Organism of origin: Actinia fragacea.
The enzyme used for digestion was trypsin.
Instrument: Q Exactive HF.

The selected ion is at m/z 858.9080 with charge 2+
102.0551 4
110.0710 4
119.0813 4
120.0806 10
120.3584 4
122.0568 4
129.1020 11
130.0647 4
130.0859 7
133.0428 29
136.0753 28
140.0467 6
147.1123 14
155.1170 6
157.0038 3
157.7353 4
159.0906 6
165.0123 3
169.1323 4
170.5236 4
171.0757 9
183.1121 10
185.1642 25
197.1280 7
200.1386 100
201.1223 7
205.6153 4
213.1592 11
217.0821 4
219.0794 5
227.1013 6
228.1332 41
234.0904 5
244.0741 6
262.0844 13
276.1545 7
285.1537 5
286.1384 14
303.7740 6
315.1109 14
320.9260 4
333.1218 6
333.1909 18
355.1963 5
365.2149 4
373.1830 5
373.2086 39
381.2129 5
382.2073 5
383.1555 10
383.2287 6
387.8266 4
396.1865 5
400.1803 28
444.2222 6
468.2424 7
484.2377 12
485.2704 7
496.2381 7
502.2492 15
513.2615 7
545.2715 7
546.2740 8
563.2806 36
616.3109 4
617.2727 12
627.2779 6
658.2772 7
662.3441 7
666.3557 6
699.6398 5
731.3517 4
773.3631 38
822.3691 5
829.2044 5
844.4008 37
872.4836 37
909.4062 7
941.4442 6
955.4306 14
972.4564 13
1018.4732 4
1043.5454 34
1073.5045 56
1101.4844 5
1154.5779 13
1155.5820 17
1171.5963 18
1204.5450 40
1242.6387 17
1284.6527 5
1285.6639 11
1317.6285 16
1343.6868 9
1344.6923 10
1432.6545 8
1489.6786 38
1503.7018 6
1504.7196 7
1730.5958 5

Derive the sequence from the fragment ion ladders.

The neutral mass is 1715.801 Da for the 2+ precursor at m/z 858.9080.

y ladder, starting at 19.018 for water plus a proton, read from the C-terminus:
y1 147.1123: +128.0945 = K
y2 276.1545: +129.0422 = E
y3 373.2086: +97.0541 = P
y4 502.2492: +129.0406 = E
y5 617.2727: +115.0235 = D
y? 773.3631: +156.0904 = perhaps R, or G + V (order unknown)
y? 844.4008: +71.0377 = A
y? 972.4564: +128.0556 = Q
y? 1073.5045: +101.0481 = T
y? 1204.5450: +131.0405 = M
y? 1317.6285: +113.0835 = L/I
y? 1432.6545: +115.0260 = D
y? 1489.6786: +57.0241 = G
MH+ exceeds the last y ion by 227.13, corresponding to perhaps A + R, or L/I + N, or Q + V (order unknown)

b series read N-terminus first; origin at a proton (1.007):
b2 228.1332: +227.1259 = perhaps A + R, or L/I + N, or Q + V (order unknown)
b3 285.1537: +57.0205 = G
b4 400.1803: +115.0266 = D
b5 513.2615: +113.0812 = L/I

So far the sequence reads <227.1259>GDLMTQA<156.0904>DEPEK, with masses in place of the unread parts. Leu and Ile weigh the same, so both are written L.

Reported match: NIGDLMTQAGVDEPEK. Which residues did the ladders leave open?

227.1259 = NI (calculated 227.127)
156.0904 = GV (calculated 156.090)
Its calculated mass is 1715.804 Da, and the precursor gives 1715.801.

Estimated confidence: 99%
Fragment ions: 102.0551 immonium E, 129.1020 y1-18, 130.0859 y1-17, 147.1123 y1, 200.1386 a2, 227.1013 internal-EP, 228.1332 b2, 276.1545 y2, 285.1537 b3, 286.1384 internal-IGD, 355.1963 y3-18, 373.2086 y3, 383.1555 b4-17, 400.1803 b4, 484.2377 y4-18, 485.2704 a5, 496.2381 b5-17, 502.2492 y4, 513.2615 b5, 617.2727 y5, 627.2779 b6-17, 773.3631 y7, 844.4008 y8, 955.4306 y9-17, 972.4564 y9, 1073.5045 y10, 1204.5450 y11, 1317.6285 y12, 1432.6545 y13, 1489.6786 y14
Likely interfering peptide: LVC(+57.02)TAQGNPLVTEWK, 2+, precursor 858.44. Ions: 213.1592 b2, 333.1909 y2, 545.2715 b5, 563.2806 y4, 662.3441 y5, 872.4836 y7, 941.4442 b9, 1043.5454 y9, 1242.6387 y11, 1343.6868 y12